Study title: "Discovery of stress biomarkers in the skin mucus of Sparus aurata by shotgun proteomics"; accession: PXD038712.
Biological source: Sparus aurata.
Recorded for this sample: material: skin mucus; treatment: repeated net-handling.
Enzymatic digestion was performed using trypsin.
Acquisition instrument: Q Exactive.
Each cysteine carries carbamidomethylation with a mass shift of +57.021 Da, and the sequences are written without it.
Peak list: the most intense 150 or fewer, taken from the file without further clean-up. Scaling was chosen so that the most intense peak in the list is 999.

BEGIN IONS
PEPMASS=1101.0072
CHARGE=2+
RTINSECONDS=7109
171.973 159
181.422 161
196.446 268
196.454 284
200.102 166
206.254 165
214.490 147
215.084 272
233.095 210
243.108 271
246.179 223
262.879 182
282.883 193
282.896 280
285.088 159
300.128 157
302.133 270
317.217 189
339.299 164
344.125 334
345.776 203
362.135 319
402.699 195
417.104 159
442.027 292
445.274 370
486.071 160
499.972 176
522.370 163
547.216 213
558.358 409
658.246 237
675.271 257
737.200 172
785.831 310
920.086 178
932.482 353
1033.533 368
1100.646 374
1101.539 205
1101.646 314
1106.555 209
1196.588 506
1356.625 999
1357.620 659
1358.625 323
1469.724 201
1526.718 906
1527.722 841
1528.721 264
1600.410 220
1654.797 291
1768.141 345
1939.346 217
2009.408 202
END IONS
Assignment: MTEANQGLCYTNEMLQAVK
Estimated probability: 99%
Also possible: none close
Modified residues: only the fixed ones | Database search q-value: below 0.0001 | Protein match: AIG1-type G domain-containing protein (A0A671UN56) | Organism: Sparus aurata
Peak annotations:
QA internal 200.10
b2-18 215.08
b2 233.10
NQ internal 243.11
y2 246.18
NQG internal 300.13
TEA internal 302.13
y3 317.22
b3-18 344.13
b3 362.14
y4 445.27
b5 547.22
y5 558.36
b6-17 658.25
b6 675.27
y8 932.48
y9 1033.53
y10 1196.59
y11 1356.63
y11 M+1 1357.62
y11 M+2 1358.63
y12 1469.72
y13 1526.72
y13 M+1 1527.72
y13 M+2 1528.72
y14 1654.80